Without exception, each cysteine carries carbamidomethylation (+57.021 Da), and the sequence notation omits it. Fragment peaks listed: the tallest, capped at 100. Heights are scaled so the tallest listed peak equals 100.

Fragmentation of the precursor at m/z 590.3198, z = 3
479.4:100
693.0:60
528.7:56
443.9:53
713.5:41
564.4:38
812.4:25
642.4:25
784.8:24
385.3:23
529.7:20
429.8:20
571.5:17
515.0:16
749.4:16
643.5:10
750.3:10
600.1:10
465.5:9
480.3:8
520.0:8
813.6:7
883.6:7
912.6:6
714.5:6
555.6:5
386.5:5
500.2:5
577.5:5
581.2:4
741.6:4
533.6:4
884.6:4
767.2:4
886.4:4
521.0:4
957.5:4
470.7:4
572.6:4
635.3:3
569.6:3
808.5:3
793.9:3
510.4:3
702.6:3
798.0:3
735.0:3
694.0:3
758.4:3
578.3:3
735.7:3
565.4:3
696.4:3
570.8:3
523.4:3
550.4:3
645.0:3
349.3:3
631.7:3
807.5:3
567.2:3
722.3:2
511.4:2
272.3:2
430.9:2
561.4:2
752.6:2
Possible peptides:
1. RLASYTGHAVAAADIPR: very strong, 99%
PTMs: none; Precursor mass error: -0.3 ppm; Matched intensity: 68%; Bond coverage: 7 of 16; Measured neutral mass: 1767.938 Da; Order not fixed by the main ion series: R1-H8, I15-R17
Ion assignments:
ion	m/z
y3 +IPR	385.3
y5 +AD	571.5
y6 +A	642.4
y7 +A	713.5
y8 +V	812.4
y9 +A	883.6
b8	886.4
b8++	443.9
b9 +A	957.5
b9++	479.4
b10++ +V	528.7
b11++ +A	564.4
b12++ +A	600.1
b13++ +A	635.3
b14++ +D	693.0
y7-NH3	696.4
b7 or b15++	749.4
y3 iso1	386.5
y5 iso1	572.6
y6 iso1	643.5
y7 iso1	714.5
y9 iso1	884.6

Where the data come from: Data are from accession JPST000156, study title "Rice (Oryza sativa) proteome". Taxonomy: Oryza sativa. Experimental condition: material: undifferentiated cultured cells; extract: tryptic digest. Protease for the digest: trypsin. The measurements were made on LTQ Orbitrap. Fragment m/z values are accurate only to about 0.5.